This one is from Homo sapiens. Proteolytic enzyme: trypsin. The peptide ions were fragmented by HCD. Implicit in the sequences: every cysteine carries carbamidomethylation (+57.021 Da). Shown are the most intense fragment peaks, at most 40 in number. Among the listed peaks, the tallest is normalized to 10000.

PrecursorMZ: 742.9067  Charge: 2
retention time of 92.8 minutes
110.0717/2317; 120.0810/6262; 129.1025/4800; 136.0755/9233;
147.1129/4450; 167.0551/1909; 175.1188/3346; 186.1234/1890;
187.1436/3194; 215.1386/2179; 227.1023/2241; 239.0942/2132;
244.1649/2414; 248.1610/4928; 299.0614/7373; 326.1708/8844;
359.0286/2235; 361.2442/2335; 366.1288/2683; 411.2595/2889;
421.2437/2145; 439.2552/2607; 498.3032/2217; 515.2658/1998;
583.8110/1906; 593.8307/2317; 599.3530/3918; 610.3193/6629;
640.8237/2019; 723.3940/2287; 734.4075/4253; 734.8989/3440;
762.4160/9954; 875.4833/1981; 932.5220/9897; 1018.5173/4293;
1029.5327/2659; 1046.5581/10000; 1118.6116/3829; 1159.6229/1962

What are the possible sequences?
(-17.03)-QLTLNGIYTHITK 0.99

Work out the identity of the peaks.
110.0717: imm. H | 129.1025: y(1)-H2O | 136.0755: imm. Y | 147.1129: y(1) | 187.1436: int(LT-CO) | 215.1386: int(LT) | 248.1610: y(2) | 326.1708: b(3) | 361.2442: y(3) | 411.2595: a(4) | 421.2437: b(4)-H2O | 439.2552: b(4) | 498.3032: y(4) | 515.2658: y(9)-NH3²⁺ | 599.3530: y(5) | 610.3193: b(6) | 723.3940: b(7) | 762.4160: y(6) | 932.5220: y(8) | 1029.5327: y(9)-NH3 | 1046.5581: y(9)